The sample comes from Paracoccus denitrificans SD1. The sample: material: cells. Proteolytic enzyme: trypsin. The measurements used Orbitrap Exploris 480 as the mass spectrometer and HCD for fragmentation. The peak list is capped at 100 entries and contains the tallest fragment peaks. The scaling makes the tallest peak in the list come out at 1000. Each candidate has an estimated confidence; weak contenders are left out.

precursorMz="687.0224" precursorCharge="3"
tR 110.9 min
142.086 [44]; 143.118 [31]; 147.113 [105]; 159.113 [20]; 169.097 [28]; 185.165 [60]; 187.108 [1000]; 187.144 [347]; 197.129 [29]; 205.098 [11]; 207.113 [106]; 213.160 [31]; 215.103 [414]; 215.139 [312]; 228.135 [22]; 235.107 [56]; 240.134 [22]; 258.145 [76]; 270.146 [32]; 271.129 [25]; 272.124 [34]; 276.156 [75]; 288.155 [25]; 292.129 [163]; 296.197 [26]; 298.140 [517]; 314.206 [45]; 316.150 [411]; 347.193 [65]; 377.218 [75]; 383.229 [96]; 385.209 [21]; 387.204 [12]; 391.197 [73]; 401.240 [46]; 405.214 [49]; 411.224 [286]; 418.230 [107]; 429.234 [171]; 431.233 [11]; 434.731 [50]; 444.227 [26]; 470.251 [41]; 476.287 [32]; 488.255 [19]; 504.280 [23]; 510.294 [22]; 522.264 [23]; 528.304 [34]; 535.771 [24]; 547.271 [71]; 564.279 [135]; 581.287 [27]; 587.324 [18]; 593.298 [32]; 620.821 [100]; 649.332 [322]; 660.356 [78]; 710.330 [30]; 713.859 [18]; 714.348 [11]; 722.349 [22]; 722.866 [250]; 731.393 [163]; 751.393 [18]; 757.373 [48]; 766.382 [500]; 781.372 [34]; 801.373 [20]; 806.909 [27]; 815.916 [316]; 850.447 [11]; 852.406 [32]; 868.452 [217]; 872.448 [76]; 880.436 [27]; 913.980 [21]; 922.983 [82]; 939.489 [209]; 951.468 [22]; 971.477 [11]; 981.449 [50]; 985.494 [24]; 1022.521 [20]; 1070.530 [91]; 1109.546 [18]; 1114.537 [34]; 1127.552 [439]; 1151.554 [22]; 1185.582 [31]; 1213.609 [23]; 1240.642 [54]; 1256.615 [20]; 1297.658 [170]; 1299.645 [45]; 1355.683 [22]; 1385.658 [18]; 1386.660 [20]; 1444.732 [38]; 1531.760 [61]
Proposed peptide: DVTLVSFGIGMAHALEAAEK
Certainty: near certain
Calculated mass: 2058.0456 Da; Error: -0.1 ppm; Share of listed intensity explained: 87%; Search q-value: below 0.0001; Residues whose order the peaks leave open: D1-V2
What each peak is: 147.113 is y(1); 185.165 is int(LV-CO); 187.108 is a(2); 187.144 is int(TL-CO); 197.129 is int(TL-H2O); 205.098 is int(FG); 207.113 is int(SF-CO); 213.160 is int(LV); 215.103 is b(2); 215.139 is int(TL); 228.135 is int(GIG); 235.107 is int(SF); 258.145 is y(2)-H2O; 272.124 is int(EAA); 276.156 is y(2); 288.155 is a(3); 292.129 is int(SFG); 296.197 is int(VTL-H2O); 298.140 is b(3)-H2O; 314.206 is int(VTL); 316.150 is b(3); 347.193 is y(3); 385.209 is int(ALEA); 391.197 is int(VSFG); 401.240 is a(4); 405.214 is int(SFGI); 411.224 is b(4)-H2O; 418.230 is y(4); 429.234 is b(4); 434.731 is y(8)++; 470.251 is y(9)++; 510.294 is b(5)-H2O; 528.304 is b(5); 535.771 is y(10)++; 547.271 is y(5); 564.279 is y(11)++; 620.821 is y(12)++; 649.332 is y(13)++; 660.356 is y(6); 713.859 is y(14)-H2O++; 714.348 is y(14)-NH3++; 722.866 is y(14)++; 731.393 is y(7); 757.373 is y(15)-H2O++; 766.382 is y(15)++; 806.909 is y(16)-H2O++; 815.916 is y(16)++; 850.447 is y(8)-H2O; 868.452 is y(8); 913.980 is y(18)-H2O++; 922.983 is y(18)++; 939.489 is y(9); 1070.530 is y(10); 1109.546 is y(11)-H2O; 1127.552 is y(11); 1240.642 is y(12); 1297.658 is y(13); 1444.732 is y(14); 1531.760 is y(15)